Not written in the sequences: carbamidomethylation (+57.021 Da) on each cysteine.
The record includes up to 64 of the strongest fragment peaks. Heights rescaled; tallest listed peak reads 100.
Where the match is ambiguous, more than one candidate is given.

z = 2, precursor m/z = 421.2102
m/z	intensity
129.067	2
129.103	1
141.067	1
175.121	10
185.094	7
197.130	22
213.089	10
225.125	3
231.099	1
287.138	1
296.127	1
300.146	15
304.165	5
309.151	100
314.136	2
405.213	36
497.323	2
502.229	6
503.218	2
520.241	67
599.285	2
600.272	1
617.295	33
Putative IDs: {"[Gln->pyro-Glu]-QLPDTER": "very high, 99%"}
Elemental formula: C35H56N10O14
Precursor error: +9.6 ppm
Share of listed intensity explained: 98%
Bond coverage: 5 of 6
Protein: Protein Aster-B (GRAMD1B, Q3KR37)
Neutral mass: 840.406 Da
Ion assignments: 175.121 = y1; 185.094 = int PD-CO; 197.130 = a2; 213.089 = int PD; 225.125 = b2; 231.099 = int TE; 287.138 = y2-NH3; 296.127 = int PDT-H2O; 300.146 = y5-H2O(2+); 304.165 = y2; 309.151 = y5(2+); 314.136 = int PDT; 405.213 = y3; 502.229 = y4-H2O; 503.218 = y4-NH3; 520.241 = y4; 599.285 = y5-H2O; 600.272 = y5-NH3; 617.295 = y5

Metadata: The sample derives from Homo sapiens. The proteins were cleaved with trypsin. Spectra were acquired by HCD fragmentation.